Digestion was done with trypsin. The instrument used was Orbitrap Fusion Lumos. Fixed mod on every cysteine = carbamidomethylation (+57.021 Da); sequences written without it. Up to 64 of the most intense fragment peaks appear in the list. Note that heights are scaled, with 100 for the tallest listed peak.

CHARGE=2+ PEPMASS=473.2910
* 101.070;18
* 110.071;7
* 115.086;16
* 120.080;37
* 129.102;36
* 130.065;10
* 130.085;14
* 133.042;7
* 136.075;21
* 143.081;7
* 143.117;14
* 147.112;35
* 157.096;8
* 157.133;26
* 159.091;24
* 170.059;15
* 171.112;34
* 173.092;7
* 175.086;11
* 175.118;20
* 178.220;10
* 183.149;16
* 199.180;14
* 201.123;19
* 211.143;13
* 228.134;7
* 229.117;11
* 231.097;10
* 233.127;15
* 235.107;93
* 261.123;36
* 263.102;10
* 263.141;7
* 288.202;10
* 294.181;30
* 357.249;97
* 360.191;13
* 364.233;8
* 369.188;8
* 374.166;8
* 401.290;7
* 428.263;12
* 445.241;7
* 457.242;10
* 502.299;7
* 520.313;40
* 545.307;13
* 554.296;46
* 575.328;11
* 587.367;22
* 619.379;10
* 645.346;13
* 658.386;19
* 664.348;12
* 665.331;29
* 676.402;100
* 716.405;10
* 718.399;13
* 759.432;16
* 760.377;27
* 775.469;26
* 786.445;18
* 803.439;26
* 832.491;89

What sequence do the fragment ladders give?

Precursor at m/z 473.2910 and 2+, hence neutral mass 944.567 Da.

Reading from the C-terminal end, the y series starts at water plus a proton (19.018):
y1 147.112: +128.094 = K
y3 357.249: +210.137 = a gap that may be L/I + P (this step gives no order)
y4 520.313: +163.064 = Y
y5 619.379: +99.066 = V
y6 676.402: +57.023 = G
y7 775.469: +99.067 = V
y8 832.491: +57.022 = G
From the final y ion to the full peptide (MH+): 113.08 = L/I

Sequence with mass gaps: LGVGVY{210.137}K. Leu and Ile weigh the same, so both are written L.

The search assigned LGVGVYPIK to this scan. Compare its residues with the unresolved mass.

210.137 Da is PI, whose residues add up to 210.137.
Peptide mass: 944.570 Da (calculated).

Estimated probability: 99%
Annotated peaks: 147.112 [y1]; 357.249 [y3]; 520.313 [y4]; 619.379 [y5]; 676.402 [y6]; 775.469 [y7]; 832.491 [y8]; 171.112 [b2]; 129.102 [y1-H2O]; 130.085 [y1-NH3]; 502.299 [y4-H2O]; 143.117 [a2]; 360.191 [internal VYP]; 136.075 [imm. Y]